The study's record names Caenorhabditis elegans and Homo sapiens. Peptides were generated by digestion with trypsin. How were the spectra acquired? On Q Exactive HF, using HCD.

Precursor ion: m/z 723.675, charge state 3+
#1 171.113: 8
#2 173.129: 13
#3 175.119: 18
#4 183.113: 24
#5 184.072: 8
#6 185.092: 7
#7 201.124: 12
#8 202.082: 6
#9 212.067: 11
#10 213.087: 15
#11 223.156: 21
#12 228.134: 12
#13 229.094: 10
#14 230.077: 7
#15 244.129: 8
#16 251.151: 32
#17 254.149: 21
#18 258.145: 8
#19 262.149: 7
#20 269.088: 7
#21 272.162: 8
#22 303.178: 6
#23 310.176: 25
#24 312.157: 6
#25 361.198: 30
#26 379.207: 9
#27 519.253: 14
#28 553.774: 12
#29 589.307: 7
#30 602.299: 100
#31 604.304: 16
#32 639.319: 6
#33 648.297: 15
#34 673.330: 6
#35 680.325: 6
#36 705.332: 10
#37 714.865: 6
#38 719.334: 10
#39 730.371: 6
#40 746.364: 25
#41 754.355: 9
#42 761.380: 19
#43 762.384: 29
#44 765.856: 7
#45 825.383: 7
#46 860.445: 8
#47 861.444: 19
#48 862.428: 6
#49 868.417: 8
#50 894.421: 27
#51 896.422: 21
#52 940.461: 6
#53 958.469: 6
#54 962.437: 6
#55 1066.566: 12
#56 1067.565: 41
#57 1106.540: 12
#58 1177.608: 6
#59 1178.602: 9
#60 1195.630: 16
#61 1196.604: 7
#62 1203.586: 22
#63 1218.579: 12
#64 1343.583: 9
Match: RPAAAGN[Deamidated]DAAPDVTDPSQMQR
Reliability: 40%
Neutral mass: 2168.003 Da
Peak annotations: 746.36 [y6]; 896.42 [b10]; 175.12 [y1]; 754.36 [b8]; 379.21 [b4-17]; 765.86 [y14^2]; 825.38 [b9]; 962.44 [y8]; 303.18 [y2]; 639.32 [b7]